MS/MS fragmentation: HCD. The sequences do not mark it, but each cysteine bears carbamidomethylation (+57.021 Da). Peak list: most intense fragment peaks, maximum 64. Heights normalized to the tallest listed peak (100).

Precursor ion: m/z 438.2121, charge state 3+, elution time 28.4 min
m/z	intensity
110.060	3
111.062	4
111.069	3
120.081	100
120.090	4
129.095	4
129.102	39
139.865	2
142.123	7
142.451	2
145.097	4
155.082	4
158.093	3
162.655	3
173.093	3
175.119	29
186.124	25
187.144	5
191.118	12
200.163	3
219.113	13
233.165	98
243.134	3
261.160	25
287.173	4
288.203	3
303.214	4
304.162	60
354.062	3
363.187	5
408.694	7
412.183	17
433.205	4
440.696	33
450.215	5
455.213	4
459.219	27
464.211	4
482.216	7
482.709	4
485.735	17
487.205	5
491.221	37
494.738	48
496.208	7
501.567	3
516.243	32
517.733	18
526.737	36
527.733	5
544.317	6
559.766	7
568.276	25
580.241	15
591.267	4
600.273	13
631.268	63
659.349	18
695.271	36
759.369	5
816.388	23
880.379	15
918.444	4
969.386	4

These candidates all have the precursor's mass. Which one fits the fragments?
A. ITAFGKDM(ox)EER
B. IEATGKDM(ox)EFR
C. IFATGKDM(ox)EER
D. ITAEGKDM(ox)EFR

Pick C, IFATGKDM(ox)EER.

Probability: 0.99
Peak identities: 120.08 (Imm-F) | 145.10 (internal AT-CO) | 155.08 (internal AT-H2O) | 158.09 (y1-NH3) | 173.09 (internal AT) | 175.12 (y1) | 186.12 (internal GK) | 191.12 (internal FA-CO) | 219.11 (internal FA) | 233.17 (a2) | 261.16 (b2) | 287.17 (internal TGK) | 304.16 (y2) | 408.69 (y7-CH4SO^2+) | 412.18 (y6^2+) | 433.21 (y3) | 440.70 (y7^2+) | 459.22 (y8-CH4SO^2+) | 482.22 (y8-H2O^2+) | 482.71 (y8-NH3^2+) | 491.22 (y8^2+) | 494.74 (y9-CH4SO^2+) | 516.24 (y4-CH4SO) | 517.73 (y9-H2O^2+) | 526.74 (y9^2+) | 568.28 (y10-CH4SO^2+) | 580.24 (y4) | 591.27 (y10-H2O^2+) | 600.27 (y10^2+) | 631.27 (y5-CH4SO) | 695.27 (y5) | 759.37 (y6-CH4SO) | 816.39 (y7-CH4SO) | 880.38 (y7)